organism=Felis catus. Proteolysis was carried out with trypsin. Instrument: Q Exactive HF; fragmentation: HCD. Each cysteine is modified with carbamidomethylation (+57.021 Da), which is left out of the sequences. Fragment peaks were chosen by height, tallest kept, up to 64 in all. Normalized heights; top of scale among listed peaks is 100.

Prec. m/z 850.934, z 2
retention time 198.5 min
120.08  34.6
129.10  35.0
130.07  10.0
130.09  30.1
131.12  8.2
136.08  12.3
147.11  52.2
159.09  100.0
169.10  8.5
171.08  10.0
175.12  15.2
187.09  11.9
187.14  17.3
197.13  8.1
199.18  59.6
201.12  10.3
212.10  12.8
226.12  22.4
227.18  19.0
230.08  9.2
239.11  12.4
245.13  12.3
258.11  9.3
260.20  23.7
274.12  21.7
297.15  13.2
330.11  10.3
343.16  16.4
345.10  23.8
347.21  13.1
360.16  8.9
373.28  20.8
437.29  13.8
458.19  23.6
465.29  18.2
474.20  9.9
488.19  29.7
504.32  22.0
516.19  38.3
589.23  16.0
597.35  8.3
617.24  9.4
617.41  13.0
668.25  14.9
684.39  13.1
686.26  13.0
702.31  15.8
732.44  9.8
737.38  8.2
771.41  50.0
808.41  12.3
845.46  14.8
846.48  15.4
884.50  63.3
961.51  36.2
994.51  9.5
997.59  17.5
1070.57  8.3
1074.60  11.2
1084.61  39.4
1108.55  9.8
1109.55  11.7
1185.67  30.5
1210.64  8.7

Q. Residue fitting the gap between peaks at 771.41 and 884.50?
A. For a gap of 113.09, the match is leucine or isoleucine (L/I), with residue mass 113.08.

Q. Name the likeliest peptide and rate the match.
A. (-17.03)-QSMWTSIISSHLATR
Probability: 0.99
Could also be: none found

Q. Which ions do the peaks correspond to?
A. 159.09 [W immonium] | 171.08 [a_2] | 175.12 [y_1] | 330.11 [b_3] | 347.21 [y_3] | 488.19 [a_4] | 516.19 [b_4] | 597.35 [y_5] | 617.24 [b_5] | 686.26 [b_6-H2O] | 771.41 [y_7] | 884.50 [y_8] | 997.59 [y_9] | 1084.61 [y_10] | 1185.67 [y_11]

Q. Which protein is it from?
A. Dihydropteridine reductase (QDPR, A0ABI7Z0V0), residues 108 to 122.